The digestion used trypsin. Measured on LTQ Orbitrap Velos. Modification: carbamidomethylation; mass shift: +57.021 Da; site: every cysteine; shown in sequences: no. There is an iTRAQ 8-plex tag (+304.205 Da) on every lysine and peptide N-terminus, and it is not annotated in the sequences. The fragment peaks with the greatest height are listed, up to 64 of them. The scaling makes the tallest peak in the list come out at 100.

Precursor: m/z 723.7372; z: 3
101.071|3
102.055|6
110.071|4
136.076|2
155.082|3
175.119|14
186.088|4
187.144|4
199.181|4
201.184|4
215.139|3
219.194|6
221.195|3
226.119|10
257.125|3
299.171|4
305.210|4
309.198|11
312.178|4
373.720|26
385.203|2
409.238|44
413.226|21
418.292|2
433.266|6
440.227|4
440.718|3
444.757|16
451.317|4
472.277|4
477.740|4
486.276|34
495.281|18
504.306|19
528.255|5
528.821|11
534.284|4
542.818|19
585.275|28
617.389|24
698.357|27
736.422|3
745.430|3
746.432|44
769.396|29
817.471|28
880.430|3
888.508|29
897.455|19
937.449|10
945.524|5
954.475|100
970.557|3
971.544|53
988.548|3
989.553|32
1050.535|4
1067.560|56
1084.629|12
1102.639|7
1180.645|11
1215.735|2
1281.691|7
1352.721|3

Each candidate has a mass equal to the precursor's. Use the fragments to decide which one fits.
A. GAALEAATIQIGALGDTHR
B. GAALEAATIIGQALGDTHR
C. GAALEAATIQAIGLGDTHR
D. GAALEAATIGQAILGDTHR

Which one? B, GAALEAATIIGQALGDTHR. Matched b and y ions by option: 21 for A, 25 for B, 19 for C and 19 for D.

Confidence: 99%
Peak annotations: 954.475 = y9, 1067.560 = y10, 971.544 = b8-H2O, 746.432 = b5, 989.553 = b8, 888.508 = b7, 769.396 = y7, 817.471 = b6, 585.275 = y5, 698.357 = y6, 617.389 = b4, 413.226 = y3, 897.455 = y8, 504.306 = b3, 175.119 = y1, 1084.629 = b9-H2O, 1180.645 = y11, 937.449 = y9-NH3, 1281.691 = y12, 1102.639 = b9, 433.266 = b2, 102.055 = E immonium, 528.255 = y4, 305.210 = tag ion, 534.284 = y10++, 110.071 = H immonium, 1050.535 = y10-NH3, 312.178 = y2, 186.088 = int(GQ), 477.740 = y9++, 299.171 = int(IGQ), 187.144 = int(TI-CO), 440.227 = y8-H2O++, 880.430 = y8-NH3, 101.071 = Q immonium, 215.139 = int(TI), 440.718 = y8-NH3++, 1352.721 = y13, 257.125 = int(GQA), 385.203 = y7++, 1215.735 = b10